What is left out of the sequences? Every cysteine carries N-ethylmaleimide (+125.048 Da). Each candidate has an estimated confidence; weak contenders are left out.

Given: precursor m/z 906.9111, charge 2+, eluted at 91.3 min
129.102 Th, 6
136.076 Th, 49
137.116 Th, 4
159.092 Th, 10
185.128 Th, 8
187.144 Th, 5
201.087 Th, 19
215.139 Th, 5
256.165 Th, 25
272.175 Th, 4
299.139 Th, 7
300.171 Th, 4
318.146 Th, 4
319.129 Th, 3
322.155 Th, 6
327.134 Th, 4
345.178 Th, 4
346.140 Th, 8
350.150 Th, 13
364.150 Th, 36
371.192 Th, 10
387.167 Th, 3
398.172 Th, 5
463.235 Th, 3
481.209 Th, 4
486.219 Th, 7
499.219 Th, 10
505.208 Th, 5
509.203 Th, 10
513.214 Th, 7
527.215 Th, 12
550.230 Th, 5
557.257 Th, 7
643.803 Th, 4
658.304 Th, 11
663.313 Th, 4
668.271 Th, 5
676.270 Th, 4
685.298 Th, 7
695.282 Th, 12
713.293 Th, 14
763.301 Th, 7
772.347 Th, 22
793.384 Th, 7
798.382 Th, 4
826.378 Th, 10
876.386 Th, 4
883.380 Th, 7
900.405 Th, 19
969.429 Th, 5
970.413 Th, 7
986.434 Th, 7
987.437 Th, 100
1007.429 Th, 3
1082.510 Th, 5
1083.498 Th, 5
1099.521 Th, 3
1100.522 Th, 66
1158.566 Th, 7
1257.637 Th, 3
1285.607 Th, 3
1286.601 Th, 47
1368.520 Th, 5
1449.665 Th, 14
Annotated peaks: 185.128 y(1); 256.165 y(2); 371.192 y(3); 486.219 y(4); 557.257 y(5); 658.304 y(6); 772.347 y(7); 900.405 y(8); 987.437 y(9); 1100.522 y(10); 1286.601 y(11); 643.803 y(11)²⁺; 1449.665 y(12); 201.087 b(2); 364.150 b(3); 527.215 b(4); 713.293 b(5); 826.378 b(6); 883.380 y(8)-NH3; 969.429 y(9)-H2O; 970.413 y(9)-NH3; 1082.510 y(10)-H2O; 1083.498 y(10)-NH3; 346.140 b(3)-H2O; 509.203 b(4)-H2O; 695.282 b(5)-H2O; 499.219 a(4); 685.298 a(5); 798.382 a(6); 272.175 int(WL-CO); 299.139 int(YY-CO); 300.171 int(WL); 322.155 int(YW-CO); 327.134 int(YY); 350.150 int(YW); 398.172 int(AYY); 463.235 int(YWL); 513.214 int(YYW); 136.076 imm(Y); 159.092 imm(W)
Match: EAYYWLSQNTADDAR[Label:13C(6)15N(4)] (99%)
PTMs: a heavy SILAC label on R15 | Precursor error: +4.8 ppm | Cleavages seen: 13 of 14 | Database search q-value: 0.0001 | Source protein: dolichyl-diphosphooligosaccharide--protein glycotransferase (Stt3B, Q7KN63) | Position in protein: 561-575 | Stretches of unproven order: E1-A2

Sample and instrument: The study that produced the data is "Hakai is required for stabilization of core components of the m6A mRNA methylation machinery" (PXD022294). The biological source of the sample is Drosophila melanogaster. Experimental condition: strain: S2R+; material: cells; silac mix: Hakai knockdown (heavy) vs lacZ control knockdown (light), forward. enzyme=trypsin. Acquisition: HCD on Q Exactive Plus.